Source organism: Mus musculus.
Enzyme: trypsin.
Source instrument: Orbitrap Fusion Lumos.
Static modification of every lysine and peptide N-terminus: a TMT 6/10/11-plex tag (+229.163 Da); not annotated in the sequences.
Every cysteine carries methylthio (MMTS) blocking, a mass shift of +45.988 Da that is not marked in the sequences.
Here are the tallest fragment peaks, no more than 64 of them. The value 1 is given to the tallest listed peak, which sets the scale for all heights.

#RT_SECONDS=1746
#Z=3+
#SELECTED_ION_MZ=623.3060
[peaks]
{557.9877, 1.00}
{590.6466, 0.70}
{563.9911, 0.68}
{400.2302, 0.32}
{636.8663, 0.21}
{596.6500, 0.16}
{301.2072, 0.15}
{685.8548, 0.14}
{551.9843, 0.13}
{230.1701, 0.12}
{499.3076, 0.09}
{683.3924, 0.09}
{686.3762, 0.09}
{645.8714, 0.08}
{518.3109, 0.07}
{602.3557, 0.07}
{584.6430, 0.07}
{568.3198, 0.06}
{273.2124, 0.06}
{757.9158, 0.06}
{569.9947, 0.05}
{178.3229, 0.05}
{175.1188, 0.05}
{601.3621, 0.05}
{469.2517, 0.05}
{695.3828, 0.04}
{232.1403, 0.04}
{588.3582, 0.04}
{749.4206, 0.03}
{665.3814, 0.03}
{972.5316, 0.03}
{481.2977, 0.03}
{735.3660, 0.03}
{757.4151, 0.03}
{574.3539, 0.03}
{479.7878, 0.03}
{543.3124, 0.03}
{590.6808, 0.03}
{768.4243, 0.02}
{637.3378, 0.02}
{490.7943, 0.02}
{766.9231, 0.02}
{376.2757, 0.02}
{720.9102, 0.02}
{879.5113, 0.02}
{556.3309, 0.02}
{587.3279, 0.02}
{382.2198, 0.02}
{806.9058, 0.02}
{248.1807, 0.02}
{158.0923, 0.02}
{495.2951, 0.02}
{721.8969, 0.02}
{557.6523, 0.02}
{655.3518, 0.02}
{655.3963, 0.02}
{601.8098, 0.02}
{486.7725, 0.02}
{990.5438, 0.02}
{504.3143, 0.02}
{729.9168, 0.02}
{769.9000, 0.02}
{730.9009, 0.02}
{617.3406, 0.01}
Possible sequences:
1) APTPSPVRS[+79.9663]VS[+79.9663]PAGR (confidence 95%)
Calculated mass: 1866.8957 Da
Error: +0.2 ppm
Intensity explained: 40%
Bonds covered: 9 of 14
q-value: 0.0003
Taxon: Mus musculus
Neutral mass: 1866.896 Da
Order taken from the database: P2-T3, P4-S5, P6-V7, V10-S11, P12-A13
Assignments: 158.0923 = y1-NH3, 175.1188 = y1, 230.1701 = tag ion, 232.1403 = y2, 273.2124 = a1, 301.2072 = b1, 382.2198 = y4-H2O, 400.2302 = y4, 469.2517 = y5-H3PO4, 481.2977 = b3-H2O, 499.3076 = b3, 518.3109 = b8++, 568.3198 = y6-H3PO4, 590.6466 = p-H3PO4+++, 601.8098 = b9++, 602.3557 = b10-H3PO4++, 655.3963 = a5, 665.3814 = b5-H2O, 683.3924 = b5, 685.8548 = b11-H3PO4++, 735.3660 = y14-H3PO4++, 769.9000 = b13-H3PO4++, 879.5113 = b7